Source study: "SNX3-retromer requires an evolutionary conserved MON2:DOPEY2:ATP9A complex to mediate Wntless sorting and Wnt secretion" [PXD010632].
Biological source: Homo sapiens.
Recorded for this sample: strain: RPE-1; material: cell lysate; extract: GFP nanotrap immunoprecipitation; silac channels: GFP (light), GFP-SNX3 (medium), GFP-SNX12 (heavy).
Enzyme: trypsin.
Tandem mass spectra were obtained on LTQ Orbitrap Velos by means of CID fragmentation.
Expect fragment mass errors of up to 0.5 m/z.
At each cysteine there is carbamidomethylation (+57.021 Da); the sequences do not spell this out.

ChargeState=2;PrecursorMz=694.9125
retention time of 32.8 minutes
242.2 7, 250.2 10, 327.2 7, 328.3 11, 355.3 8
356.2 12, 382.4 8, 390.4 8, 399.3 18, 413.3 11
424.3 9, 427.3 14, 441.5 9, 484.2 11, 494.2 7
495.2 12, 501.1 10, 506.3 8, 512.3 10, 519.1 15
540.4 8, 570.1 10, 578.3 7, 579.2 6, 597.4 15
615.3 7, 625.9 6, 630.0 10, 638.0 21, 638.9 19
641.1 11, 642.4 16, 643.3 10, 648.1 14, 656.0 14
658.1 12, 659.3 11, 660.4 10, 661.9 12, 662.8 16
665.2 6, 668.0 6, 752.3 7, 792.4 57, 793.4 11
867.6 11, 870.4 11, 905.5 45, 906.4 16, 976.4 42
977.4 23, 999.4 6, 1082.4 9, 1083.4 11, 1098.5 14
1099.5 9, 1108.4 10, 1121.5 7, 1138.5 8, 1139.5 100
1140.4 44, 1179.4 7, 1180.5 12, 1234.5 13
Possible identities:
1) LK[Label:13C(6)15N(2)]YALTGDEVK[Label:13C(6)15N(2)]K[Label:13C(6)15N(2)] (confidence 0.99)
Molecular formula: C44[13C]18H105N9[15N]6O19
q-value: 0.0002
Measured neutral mass: 1387.810 Da
Order taken from the database: L1-K2, T6-D8
Fragment annotation: 792.4 -> y7; 905.5 -> y8 +L; 976.4 -> y9 +A; 1139.5 -> y10 +Y; 250.2 -> b2 +LK[Label:13C(6)15N(2)]; 413.3 -> b3 +Y; 484.2 -> b4 +A; 870.4 -> b8; 999.4 -> b9 +E; 1098.5 -> b10 +V; 1234.5 -> b11 +K[Label:13C(6)15N(2)]; 1121.5 -> y10-18; 793.4 -> y7 M+1; 906.4 -> y8 M+1; 977.4 -> y9 M+1; 1099.5 -> b10 M+1; 1140.4 -> y10 M+1